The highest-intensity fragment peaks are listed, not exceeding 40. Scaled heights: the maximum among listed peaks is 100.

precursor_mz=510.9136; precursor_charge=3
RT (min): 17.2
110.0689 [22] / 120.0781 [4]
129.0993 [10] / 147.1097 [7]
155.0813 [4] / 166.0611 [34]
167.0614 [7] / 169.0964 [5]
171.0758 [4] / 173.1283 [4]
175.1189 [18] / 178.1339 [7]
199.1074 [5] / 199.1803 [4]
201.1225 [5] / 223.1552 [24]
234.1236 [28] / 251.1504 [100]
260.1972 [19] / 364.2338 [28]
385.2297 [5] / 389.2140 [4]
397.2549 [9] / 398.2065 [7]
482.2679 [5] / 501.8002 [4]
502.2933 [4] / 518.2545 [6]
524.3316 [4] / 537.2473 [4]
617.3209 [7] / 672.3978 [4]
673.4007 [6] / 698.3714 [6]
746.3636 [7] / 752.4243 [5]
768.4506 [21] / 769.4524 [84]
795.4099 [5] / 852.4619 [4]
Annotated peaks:
175.1189: y1
389.2140: y3
518.2545: y4
617.3209: y5
746.3636: y6
199.1074: b2
Likeliest peptide: TPEEEAKEVEVDR
Match confidence: 0.90
Modified residues: none
Explained intensity: 9%
Organism: Bos taurus
Observed mass: 1529.719 Da
Order not shown by the fragments: T1-P2, E3-K7, V11-D12

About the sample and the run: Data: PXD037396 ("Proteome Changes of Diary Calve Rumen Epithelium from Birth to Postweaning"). The sample material stems from Bos taurus. The sample: strain: Holstein; material: rumen epithelium. The proteins underwent trypsin digestion. Acquisition: HCD on Q Exactive HF.